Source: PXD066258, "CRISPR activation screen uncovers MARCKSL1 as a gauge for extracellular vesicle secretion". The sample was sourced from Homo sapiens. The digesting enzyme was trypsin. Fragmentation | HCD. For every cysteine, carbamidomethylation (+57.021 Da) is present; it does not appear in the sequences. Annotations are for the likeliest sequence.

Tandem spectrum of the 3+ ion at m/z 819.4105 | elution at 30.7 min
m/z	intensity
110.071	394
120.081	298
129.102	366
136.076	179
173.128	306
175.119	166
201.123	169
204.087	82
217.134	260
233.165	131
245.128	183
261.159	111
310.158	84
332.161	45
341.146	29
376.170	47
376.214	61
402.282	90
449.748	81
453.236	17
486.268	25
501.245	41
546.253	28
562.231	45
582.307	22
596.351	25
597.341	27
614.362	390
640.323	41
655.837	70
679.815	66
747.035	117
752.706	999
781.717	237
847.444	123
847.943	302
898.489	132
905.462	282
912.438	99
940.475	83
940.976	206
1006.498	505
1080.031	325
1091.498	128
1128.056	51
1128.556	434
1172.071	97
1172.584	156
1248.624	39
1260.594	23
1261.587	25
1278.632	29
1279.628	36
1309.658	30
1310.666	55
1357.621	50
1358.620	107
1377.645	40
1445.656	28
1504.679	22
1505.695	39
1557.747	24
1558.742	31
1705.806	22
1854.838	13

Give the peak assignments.
m/z 402.28: y3 +RVK
m/z 614.36: y5 +PD
m/z 376.21: y6(2+) +H
m/z 898.49: y7 +F
m/z 449.75: y7(2+)
m/z 1310.67: y11
m/z 655.84: y11(2+)
m/z 847.94: y14(2+) +IRD
m/z 905.46: y15(2+) +D
m/z 940.98: y16(2+) +A
m/z 1006.50: y17(2+) +M
m/z 1080.03: y18(2+) +F
m/z 1128.56: y19(2+) +P
m/z 752.71: y19(3+)
m/z 1172.07: y20(2+) +S
m/z 781.72: y20(3+)
m/z 201.12: b2 +LS
m/z 1558.74: b14
m/z 1705.81: b15 +F
m/z 129.10: y1-H2O
m/z 596.35: y5-H2O
m/z 597.34: y5-NH3
m/z 173.13: a2
m/z 217.13: internal-PF-CO
m/z 245.13: internal-PF
m/z 332.16: internal-SPF
m/z 376.17: internal-PFM
m/z 110.07: imm H
m/z 120.08: imm F

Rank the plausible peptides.
LSPFMADIRDAPQ[Deamidated]DFHPDRVK (prob. 0.95)